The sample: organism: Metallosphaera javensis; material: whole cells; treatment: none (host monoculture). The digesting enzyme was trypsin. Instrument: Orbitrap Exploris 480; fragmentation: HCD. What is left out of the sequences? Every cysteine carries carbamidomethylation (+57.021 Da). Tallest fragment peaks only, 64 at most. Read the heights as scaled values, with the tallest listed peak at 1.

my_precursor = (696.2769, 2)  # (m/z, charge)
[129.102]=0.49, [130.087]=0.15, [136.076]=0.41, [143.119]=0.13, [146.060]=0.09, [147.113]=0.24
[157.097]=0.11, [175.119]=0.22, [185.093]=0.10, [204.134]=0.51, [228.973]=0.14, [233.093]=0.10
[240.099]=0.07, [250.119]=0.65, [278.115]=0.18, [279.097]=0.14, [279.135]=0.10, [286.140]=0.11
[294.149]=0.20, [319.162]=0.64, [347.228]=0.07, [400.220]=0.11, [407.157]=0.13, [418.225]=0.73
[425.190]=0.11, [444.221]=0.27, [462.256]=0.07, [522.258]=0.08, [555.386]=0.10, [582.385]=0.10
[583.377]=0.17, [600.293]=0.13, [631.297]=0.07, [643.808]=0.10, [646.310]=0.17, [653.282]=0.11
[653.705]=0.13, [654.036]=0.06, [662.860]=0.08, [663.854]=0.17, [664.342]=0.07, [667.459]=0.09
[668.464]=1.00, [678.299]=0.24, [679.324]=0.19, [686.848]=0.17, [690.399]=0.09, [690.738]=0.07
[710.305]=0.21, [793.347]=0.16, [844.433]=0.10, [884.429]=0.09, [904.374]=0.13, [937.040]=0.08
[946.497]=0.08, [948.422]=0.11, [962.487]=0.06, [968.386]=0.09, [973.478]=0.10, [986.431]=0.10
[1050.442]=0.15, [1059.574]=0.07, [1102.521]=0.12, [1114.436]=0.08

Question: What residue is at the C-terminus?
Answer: Residue: lysine (K).

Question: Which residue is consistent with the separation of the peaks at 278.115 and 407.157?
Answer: The gap equals 129.042 and corresponds to glutamate (E), which has a residue mass of 129.043.

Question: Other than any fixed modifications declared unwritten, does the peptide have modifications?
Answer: Yes, modified as follows: oxidation on M5 and oxidation on M10.

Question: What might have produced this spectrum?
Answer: NYEQM(ox)GPMMM(ox)K (prob. 95%)

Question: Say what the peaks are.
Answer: y(1)-H2O at 129.102, y(1)-NH3 at 130.087, Y immonium at 136.076, y(1) at 147.113, a(2) at 250.119, b(2) at 278.115, y(2) at 294.149, b(3) at 407.157, y(3) at 425.190, y(6)-CH4SO at 646.310, y(5) at 653.282, y(6) at 710.305, y(7)-CH4SO at 793.347, y(9)-CH4SO at 1050.442, y(9) at 1114.436

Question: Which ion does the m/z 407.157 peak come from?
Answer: The ion observed at m/z 407.157 is b(3). It represents the first 3 residues (NYE), charge 1+.

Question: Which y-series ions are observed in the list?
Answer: y1, y2, y3, y5, y6 and y9.

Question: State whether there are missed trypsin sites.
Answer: No, none.